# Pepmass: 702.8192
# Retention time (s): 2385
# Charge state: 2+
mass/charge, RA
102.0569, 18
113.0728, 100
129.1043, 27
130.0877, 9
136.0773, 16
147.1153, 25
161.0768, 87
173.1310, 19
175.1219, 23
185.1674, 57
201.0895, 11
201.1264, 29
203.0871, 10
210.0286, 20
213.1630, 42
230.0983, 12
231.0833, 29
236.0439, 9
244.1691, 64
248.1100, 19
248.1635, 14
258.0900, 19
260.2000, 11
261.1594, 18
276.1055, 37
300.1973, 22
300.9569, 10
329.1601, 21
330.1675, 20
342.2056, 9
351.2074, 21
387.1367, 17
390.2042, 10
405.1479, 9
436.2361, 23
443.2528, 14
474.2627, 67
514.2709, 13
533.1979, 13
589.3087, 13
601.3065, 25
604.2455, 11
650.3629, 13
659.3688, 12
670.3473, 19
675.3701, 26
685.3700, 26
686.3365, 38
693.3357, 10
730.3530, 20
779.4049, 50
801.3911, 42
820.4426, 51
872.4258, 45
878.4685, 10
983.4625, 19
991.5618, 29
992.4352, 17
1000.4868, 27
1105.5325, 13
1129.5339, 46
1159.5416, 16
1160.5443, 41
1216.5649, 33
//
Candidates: {"[Carbamidomethyl]-MSEQAAESYGFK": "75%", "M[Carbamidomethyl]SEQAAESYGFK": "15%"}
Measured neutral mass: 1403.624 Da
Peaks accounted for (best match): 147.1153 is y1 | 351.2074 is y3 | 514.2709 is y4 | 601.3065 is y5 | 730.3530 is y6 | 801.3911 is y7 | 872.4258 is y8 | 1000.4868 is y9 | 1129.5339 is y10 | 1216.5649 is y11 | 276.1055 is b2 | 405.1479 is b3 | 604.2455 is b5 | 129.1043 is y1-H2O | 130.0877 is y1-NH3 | 983.4625 is y9-NH3 | 258.0900 is b2-H2O | 387.1367 is b3-H2O | 161.0768 is a1 | 248.1100 is a2 | 102.0569 is imm. E | 136.0773 is imm. Y

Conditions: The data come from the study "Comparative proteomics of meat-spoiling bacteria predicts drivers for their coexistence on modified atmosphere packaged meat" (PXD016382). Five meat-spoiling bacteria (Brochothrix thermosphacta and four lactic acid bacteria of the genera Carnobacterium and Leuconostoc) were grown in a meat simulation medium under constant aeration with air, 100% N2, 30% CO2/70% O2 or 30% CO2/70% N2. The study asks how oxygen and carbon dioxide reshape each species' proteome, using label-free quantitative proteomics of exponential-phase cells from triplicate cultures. Experimental condition: material: bacterial cells; medium: meat simulation medium; time: exponential growth phase. Proteins were digested with trypsin. Data were collected with HCD fragmentation on Q Exactive HF-X.